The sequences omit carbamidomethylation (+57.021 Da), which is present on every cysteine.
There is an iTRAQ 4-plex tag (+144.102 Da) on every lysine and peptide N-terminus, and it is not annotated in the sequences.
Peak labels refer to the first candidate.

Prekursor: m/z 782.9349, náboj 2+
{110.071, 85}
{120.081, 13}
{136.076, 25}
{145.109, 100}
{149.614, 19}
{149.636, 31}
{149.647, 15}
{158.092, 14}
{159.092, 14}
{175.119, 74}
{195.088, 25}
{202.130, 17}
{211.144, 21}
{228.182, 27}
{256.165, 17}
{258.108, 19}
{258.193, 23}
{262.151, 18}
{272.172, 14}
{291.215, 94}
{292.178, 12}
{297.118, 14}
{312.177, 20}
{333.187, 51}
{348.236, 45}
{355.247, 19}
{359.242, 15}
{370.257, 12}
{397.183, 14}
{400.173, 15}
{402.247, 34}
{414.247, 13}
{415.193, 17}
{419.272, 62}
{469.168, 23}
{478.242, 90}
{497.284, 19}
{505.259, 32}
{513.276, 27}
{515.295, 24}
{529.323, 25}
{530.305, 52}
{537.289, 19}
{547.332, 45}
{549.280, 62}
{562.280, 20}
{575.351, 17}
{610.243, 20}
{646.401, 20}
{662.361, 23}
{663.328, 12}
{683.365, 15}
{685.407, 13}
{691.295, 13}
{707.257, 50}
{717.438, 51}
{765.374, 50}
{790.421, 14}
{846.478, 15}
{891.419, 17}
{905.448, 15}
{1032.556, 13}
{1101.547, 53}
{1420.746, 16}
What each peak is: 291.215 [y1 +K]; 348.236 [y2 +G]; 419.272 [y3 +A]; 547.332 [y4 +Q]; 717.438 [y6 +GI]; 846.478 [y7 +E]; 1032.556 [y8 +W]; 258.193 [b1 +L]; 905.448 [b7]; 402.247 [y3-NH3]; 529.323 [y4-H2O]; 530.305 [y4-NH3]; 414.247 [b3-H2O]; 515.295 [b4-H2O]; 159.092 [Imm-W]; 145.109 [cleaved tag]
Possible identities:
* LSSTWEGIQAGK 99%
Modifications: only the fixed ones | Formula: C64[13C]6H113N17[15N]2O21 | Calculated mass: 1563.8500 Da | Backbone bonds with an ion: 9 of 11 | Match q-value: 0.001 | From protein: Transaldolase (Taldo1, Q93092) | Position in protein: 143-154 | Stretches of unproven order: S2-T4

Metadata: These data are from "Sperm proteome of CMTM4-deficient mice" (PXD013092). The sample is from Mus musculus. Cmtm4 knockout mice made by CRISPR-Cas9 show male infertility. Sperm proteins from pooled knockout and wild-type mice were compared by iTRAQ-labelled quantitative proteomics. Sample details: material: sperm; itraq mix: Cmtm4 knockout and wild type. Proteins were digested with trypsin. Data were collected on Q Exactive.